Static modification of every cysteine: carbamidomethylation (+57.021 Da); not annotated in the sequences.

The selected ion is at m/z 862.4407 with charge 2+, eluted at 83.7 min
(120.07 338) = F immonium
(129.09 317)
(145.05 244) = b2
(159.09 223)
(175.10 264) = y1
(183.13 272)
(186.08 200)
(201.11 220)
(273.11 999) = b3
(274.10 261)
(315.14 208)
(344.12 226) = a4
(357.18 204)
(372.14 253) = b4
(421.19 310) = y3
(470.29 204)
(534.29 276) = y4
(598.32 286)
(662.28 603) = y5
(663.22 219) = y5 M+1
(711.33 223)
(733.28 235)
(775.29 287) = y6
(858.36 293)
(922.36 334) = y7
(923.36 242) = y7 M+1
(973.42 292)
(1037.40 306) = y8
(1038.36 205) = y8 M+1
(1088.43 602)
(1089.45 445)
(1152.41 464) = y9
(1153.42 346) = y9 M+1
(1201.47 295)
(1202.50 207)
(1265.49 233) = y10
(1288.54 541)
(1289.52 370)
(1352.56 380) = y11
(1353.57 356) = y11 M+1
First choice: SGQVSLDDFIQIM[+15.9949]VR [99%]
PTMs: oxidation on M13; Theoretical neutral mass: 1722.8611 Da; Error: +3.3 ppm; Intensity explained: 54%; Cleavages seen: 12 of 14; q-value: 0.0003; Order not fixed by the main ion series: S1-G2, M13-V14

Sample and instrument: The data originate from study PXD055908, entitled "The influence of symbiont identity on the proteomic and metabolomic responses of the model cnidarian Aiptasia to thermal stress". Sample source (organism): Exaiptasia diaphana. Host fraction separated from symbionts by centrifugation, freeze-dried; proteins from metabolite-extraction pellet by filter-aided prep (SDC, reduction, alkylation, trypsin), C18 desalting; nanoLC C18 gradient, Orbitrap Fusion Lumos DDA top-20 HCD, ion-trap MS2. Experimental condition: material: host tissue fraction (symbionts removed). Proteins were cut into peptides with trypsin. Measured on Orbitrap Fusion Lumos (HCD). Fragment masses are of low resolution, good to about 0.5 m/z.